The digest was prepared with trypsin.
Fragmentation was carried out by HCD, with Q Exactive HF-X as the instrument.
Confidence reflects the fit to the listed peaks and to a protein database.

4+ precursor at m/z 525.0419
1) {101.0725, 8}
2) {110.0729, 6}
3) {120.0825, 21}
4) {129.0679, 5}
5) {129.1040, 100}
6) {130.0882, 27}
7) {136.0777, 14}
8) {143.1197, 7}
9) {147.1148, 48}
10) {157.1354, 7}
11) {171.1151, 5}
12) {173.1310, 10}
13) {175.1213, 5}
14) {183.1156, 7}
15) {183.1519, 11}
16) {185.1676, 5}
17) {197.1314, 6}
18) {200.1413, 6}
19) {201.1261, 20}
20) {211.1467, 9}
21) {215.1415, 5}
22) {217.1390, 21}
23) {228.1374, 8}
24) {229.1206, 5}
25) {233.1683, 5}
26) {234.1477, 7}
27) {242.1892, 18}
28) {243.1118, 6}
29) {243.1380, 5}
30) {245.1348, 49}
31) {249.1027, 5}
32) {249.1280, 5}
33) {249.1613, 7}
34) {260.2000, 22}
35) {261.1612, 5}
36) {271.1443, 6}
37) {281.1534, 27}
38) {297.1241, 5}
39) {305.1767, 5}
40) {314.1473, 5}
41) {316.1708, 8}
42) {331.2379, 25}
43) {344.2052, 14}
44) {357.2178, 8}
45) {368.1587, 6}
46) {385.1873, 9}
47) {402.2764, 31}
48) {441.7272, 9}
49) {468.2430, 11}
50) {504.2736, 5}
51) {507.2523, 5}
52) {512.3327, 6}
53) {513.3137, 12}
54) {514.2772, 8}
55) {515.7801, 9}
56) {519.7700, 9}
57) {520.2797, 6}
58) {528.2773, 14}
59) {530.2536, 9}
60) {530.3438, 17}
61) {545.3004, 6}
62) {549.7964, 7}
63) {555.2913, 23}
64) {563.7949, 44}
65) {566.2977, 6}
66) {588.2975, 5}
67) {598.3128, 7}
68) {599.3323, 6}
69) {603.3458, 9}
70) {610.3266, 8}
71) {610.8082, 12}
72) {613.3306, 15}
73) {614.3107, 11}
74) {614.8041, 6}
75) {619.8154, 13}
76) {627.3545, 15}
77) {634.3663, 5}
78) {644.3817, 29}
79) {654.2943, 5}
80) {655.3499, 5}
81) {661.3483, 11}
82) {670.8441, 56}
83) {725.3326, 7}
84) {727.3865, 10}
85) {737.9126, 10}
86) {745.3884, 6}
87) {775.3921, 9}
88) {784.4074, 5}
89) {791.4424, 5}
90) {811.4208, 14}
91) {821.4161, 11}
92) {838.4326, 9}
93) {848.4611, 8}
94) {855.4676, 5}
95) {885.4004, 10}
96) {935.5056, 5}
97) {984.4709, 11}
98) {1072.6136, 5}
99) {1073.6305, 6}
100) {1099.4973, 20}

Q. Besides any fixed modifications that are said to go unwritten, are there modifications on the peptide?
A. None.

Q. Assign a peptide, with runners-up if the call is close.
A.
1. LKDYGPHPFAVDLNQAAIK 0.99

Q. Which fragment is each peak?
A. [(101.0725, "imm(Q)"), (110.0729, "imm(H)"), (120.0825, "imm(F)"), (129.1040, "y1-H2O"), (130.0882, "y1-NH3"), (136.0777, "imm(Y)"), (147.1148, "y1"), (242.1892, "b2"), (260.2000, "y2"), (271.1443, "b7(3+)"), (314.1473, "int(NQA)"), (316.1708, "int(PFA)"), (331.2379, "y3"), (357.2178, "b3"), (385.1873, "int(NQAA)"), (402.2764, "y4"), (513.3137, "y5-NH3"), (520.2797, "b4"), (528.2773, "b9(2+)"), (563.7949, "b10(2+)"), (613.3306, "b11(2+)"), (627.3545, "y6-NH3"), (644.3817, "y6"), (670.8441, "b12(2+)"), (727.3865, "b13(2+)"), (784.4074, "b14(2+)"), (811.4208, "b7"), (855.4676, "y8-NH3")]

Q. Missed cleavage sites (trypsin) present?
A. 1 found, after K2.